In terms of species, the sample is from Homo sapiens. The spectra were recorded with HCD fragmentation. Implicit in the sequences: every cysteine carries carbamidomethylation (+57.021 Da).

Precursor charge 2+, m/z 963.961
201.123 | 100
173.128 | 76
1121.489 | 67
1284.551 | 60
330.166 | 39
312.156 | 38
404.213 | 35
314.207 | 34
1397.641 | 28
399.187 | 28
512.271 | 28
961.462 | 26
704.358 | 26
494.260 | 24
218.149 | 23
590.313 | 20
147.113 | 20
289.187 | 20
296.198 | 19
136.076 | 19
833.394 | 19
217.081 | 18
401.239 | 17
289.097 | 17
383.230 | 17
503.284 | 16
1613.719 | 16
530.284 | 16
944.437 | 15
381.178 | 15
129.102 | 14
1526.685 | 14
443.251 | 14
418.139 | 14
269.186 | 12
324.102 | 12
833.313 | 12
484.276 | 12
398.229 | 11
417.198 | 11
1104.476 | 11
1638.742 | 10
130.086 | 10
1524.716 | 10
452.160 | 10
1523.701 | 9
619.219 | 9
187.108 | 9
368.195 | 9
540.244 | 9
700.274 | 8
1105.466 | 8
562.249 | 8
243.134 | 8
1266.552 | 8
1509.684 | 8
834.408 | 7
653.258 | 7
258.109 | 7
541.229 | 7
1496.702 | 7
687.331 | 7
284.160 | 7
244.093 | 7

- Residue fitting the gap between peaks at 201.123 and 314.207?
  The gap amounts to 113.084; the matching residue is leucine or isoleucine (L/I) at residue mass 113.084.

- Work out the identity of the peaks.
  147.113 is y(1) +K, 218.149 is y(2) +A, 289.187 is y(3) +A, 404.213 is y(4) +D, 503.284 is y(5) +V, 590.313 is y(6) +S, 704.358 is y(7) +N, 833.394 is y(8) +E, 417.198 is y(8) 2+, 961.462 is y(9) +Q, 1121.489 is y(10) +C, 1284.551 is y(11) +Y, 1397.641 is y(12) +L, 1526.685 is y(13) +E, 1613.719 is y(14) +S, 201.123 is b(2) +SL, 314.207 is b(3) +L, 401.239 is b(4) +S, 530.284 is b(5) +E, 1523.701 is b(13), 1638.742 is b(14) +D, 129.102 is y(1)-H2O, 130.086 is y(1)-NH3, 687.331 is y(7)-NH3, 944.437 is y(9)-NH3, 1104.476 is y(10)-NH3, 1266.552 is y(11)-H2O, 296.198 is b(3)-H2O, 383.230 is b(4)-H2O, 512.271 is b(5)-H2O, 173.128 is a(2), 187.108 is internal SV, 217.081 is internal SE, 243.134 is internal EL, 244.093 is internal EN, 258.109 is internal QE, 289.097 is internal CQ, 312.156 is internal LSE-H2O, 324.102 is internal YC, 330.166 is internal LSE, 418.139 is internal CQE, 443.251 is internal LLSE, 452.160 is internal YCQ, 136.076 is immonium Y, 1524.716 is b(13) isotope

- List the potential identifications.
  SLLSELYCQENSVDAAK
Est. probability: 0.99
Next best: none

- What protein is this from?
  MAU2 chromatid cohesion factor homolog (MAU2, Q9Y6X3), residues 111 to 127.

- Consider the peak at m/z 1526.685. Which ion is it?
  m/z 1526.685, ion y(13), the last 13 residues (ELYCQENSVDAAK), charge 1+.

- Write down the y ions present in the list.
  y1, y2, y3, y4, y5, y6, y7, y8, y9, y10, y11, y12, y13 and y14.

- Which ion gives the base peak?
  m/z 201.123 is identified as b(2), representing the first 2 residues (SL), charge 1+.